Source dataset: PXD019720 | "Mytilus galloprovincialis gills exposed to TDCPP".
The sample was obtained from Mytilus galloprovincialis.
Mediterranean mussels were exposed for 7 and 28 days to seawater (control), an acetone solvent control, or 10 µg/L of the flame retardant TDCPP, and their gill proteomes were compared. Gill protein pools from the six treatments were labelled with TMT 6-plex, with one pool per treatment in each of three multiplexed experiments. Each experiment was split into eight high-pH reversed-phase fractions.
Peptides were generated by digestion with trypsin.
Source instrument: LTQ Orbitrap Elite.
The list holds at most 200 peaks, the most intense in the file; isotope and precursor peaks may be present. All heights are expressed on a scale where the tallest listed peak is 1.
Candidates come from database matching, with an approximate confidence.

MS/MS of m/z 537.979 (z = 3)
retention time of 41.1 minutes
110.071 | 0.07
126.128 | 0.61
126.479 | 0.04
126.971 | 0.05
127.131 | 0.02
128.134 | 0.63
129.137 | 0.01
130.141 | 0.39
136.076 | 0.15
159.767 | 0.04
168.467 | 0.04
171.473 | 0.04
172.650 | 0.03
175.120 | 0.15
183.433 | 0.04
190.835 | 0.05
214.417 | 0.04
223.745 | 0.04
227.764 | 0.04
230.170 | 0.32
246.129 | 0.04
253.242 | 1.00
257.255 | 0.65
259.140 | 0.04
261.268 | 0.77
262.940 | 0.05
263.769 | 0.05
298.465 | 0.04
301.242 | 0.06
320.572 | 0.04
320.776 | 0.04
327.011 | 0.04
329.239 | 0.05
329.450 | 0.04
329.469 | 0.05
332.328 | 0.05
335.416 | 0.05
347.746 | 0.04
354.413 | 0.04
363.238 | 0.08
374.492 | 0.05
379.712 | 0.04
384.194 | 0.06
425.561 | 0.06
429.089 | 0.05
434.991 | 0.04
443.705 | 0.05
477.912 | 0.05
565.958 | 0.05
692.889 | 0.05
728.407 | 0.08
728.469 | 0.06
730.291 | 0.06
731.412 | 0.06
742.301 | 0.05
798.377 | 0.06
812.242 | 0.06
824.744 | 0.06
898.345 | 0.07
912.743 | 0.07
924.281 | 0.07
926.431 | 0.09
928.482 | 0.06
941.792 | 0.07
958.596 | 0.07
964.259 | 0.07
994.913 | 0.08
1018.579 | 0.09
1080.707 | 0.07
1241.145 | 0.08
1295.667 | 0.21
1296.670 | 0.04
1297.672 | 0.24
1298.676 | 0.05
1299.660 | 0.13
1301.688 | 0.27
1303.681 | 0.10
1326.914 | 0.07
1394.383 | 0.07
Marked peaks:
175.120 → y1 +R
798.377 → y7
926.431 → y9 +AG
329.239 → b1 +[TMT6plex]-V
958.596 → b6
259.140 → y2-17
301.242 → a1
136.076 → immonium Y
230.170 → intact tag
126.128 → reporter ion
127.131 → reporter ion
128.134 → reporter ion
129.137 → reporter ion
130.141 → reporter ion
ID: [TMT6plex]-VK[TMT6plex]AGSGNTYTR [90%]
Elemental formula: C64[13C]8H120N18[15N]2O21; Calculated monoisotopic mass: 1610.9146 Da; Explained intensity: 29%; Organism: Mytilus galloprovincialis; Order not fixed by the main ion series: A3-G4, S5-G6, N7-T10